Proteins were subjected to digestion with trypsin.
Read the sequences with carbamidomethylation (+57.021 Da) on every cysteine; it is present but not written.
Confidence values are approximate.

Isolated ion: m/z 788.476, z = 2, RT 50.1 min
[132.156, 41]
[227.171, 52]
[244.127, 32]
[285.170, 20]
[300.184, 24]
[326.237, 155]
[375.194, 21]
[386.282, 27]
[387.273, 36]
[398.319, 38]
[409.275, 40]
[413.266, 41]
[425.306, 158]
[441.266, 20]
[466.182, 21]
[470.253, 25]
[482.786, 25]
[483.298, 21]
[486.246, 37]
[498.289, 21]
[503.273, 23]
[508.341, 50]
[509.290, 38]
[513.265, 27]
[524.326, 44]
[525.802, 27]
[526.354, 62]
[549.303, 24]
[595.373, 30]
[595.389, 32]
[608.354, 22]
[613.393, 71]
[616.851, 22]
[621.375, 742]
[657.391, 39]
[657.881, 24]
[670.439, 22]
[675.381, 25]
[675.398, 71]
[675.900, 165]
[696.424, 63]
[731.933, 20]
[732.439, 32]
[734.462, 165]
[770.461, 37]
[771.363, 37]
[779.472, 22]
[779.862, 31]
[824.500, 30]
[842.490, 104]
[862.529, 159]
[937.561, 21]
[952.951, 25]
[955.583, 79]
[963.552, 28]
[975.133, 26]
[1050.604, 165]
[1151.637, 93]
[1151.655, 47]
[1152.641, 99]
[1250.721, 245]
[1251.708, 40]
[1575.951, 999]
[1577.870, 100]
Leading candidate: IIVVTSTQIPHIVR, high, 99%
PTMs: none
Formula: C72H126N20O19
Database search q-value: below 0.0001
Precursor neutral mass: 1574.937 Da
Fragment matches: 227.171 = b2, 326.237 = b3, 387.273 = y3, 425.306 = b4, 508.341 = b5-H2O, 524.326 = y4, 525.802 = y9^2+, 526.354 = b5, 595.389 = b6-H2O, 613.393 = b6, 616.851 = y11-H2O^2+, 621.375 = y5, 675.398 = y12^2+, 696.424 = b7-H2O, 731.933 = y13^2+, 732.439 = y13^2+ iso1, 734.462 = y6, 779.472 = precursor-H2O^2+, 824.500 = b8-H2O, 842.490 = b8, 862.529 = y7, 937.561 = b9-H2O, 955.583 = b9, 963.552 = y8, 1050.604 = y9, 1151.655 = y10, 1250.721 = y11, 1575.951 = precursor